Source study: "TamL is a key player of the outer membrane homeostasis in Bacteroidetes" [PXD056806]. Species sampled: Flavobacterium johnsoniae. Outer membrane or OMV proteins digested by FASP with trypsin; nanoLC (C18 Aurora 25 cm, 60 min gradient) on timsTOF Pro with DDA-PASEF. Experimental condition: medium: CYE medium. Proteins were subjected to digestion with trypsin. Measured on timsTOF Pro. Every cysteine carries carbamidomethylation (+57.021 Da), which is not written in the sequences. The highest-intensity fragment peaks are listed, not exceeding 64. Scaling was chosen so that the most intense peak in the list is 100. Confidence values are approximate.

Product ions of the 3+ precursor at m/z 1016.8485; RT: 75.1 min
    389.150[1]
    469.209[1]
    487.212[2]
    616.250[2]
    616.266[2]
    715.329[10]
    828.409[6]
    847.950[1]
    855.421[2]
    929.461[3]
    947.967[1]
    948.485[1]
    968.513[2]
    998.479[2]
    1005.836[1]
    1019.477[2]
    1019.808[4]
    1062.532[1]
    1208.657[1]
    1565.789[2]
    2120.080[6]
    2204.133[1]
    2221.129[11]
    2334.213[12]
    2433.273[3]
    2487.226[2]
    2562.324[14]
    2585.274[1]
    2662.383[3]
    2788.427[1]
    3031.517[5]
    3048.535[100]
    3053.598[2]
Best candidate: SGDQVEVITSPNQKPTVNWLEYVTTSR (90%)
Modified residues: none
Elemental formula: C133H210N36O46
Theoretical neutral mass: 3047.5200 Da
Error: +1.2 ppm
Cleavages seen: 10 of 26
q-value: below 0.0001
Neutral mass: 3047.524 Da
Assignments: [(3048.535, "prec"), (2562.324, "y22"), (2334.213, "y20"), (2221.129, "y19"), (715.329, "b7"), (2120.080, "y18"), (828.409, "b8"), (2433.273, "y21"), (929.461, "b9"), (1565.789, "y13"), (487.212, "b5"), (968.513, "y8"), (616.250, "b6"), (855.421, "y7"), (998.479, "b10-H2O"), (2585.274, "b23"), (2204.133, "y19-NH3"), (947.967, "b18^2"), (469.209, "b5-H2O")]